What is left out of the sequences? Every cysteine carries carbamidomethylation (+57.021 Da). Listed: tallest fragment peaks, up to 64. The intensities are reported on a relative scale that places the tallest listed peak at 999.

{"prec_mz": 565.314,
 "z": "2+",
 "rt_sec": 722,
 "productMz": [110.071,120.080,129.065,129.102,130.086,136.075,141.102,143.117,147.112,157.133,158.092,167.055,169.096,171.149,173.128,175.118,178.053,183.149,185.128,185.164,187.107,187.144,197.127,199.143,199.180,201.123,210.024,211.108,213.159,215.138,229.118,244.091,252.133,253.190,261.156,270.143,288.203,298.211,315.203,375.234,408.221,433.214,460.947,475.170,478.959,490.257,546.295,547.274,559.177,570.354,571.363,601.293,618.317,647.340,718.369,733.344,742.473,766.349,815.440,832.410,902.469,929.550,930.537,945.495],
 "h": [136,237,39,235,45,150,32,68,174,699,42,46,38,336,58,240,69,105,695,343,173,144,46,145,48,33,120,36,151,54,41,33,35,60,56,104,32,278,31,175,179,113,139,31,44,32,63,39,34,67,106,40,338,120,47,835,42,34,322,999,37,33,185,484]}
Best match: ALIVDQDSLR [confident, 99%]
Modified residues: none
Elemental formula: C48H84N14O17
Cleavages seen: 8 of 9
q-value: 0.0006
Protein match: Protein transport protein sec1 (sec1, Q54QC8)
Species: Dictyostelium discoideum
Residues the ladder does not order: A1-L2
Peak annotations: {"175.118": "y1", "288.203": "y2", "375.234": "y3", "490.257": "y4", "618.317": "y5", "733.344": "y6", "832.410": "y7", "945.495": "y8", "185.128": "b2", "298.211": "b3", "158.092": "y1-NH3", "601.293": "y5-NH3", "157.133": "a2", "173.128": "int SL-CO", "185.164": "int IV-CO", "201.123": "int SL", "213.159": "int IV", "244.091": "int DQ"}

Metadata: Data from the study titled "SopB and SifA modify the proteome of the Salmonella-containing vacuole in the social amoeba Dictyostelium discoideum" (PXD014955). The study covers Dictyostelium discoideum and Salmonella enterica subsp. enterica serovar Typhimurium str. 14028S. Sample details: fraction: gel slice 4. Proteolysis was carried out with trypsin. These are HCD spectra acquired on Q Exactive.